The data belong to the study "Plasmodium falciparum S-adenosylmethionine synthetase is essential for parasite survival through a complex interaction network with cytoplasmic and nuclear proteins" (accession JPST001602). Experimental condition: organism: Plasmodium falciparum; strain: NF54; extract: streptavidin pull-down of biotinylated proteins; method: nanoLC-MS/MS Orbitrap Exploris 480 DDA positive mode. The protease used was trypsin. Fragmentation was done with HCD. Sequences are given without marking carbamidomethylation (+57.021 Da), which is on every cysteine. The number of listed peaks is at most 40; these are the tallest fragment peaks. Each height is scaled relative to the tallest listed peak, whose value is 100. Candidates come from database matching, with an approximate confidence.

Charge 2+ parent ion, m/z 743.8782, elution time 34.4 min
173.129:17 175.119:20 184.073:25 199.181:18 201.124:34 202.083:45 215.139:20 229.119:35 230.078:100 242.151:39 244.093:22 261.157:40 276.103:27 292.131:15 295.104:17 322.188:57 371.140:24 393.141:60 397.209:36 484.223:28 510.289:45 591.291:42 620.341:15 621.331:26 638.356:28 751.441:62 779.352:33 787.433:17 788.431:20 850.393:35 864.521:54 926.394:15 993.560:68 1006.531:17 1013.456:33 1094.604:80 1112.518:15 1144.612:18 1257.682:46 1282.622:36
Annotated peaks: b2 = 230.08, y9 = 1094.60, y8 = 993.56, y6 = 751.44, b3 = 393.14, y7 = 864.52, y10 = 1257.68, a2 = 202.08, y4 = 510.29, y3 = 397.21, int. LS = 201.12, y5 = 638.36, y5-NH3 = 621.33, int. LS-CO = 173.13, y5-H2O = 620.34
Possible identities:
1) NDYTELLQLSYK (almost certain)
Modified residues: none; Elemental formula: C67H103N15O23; Error: +4.5 ppm; Matched intensity: 52%; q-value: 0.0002; Observed mass: 1485.742 Da
Apparently also in the isolation window: IQQISEHIGIVYAGMPGDFR, 3+, precursor 744.38. Ions: y1 = 175.12, b2 = 242.15, y2 = 322.19, y5 = 591.29, y7 = 779.35, y8 = 850.39, b9 = 1006.53, y9 = 1013.46, y10 = 1112.52, y12 = 1282.62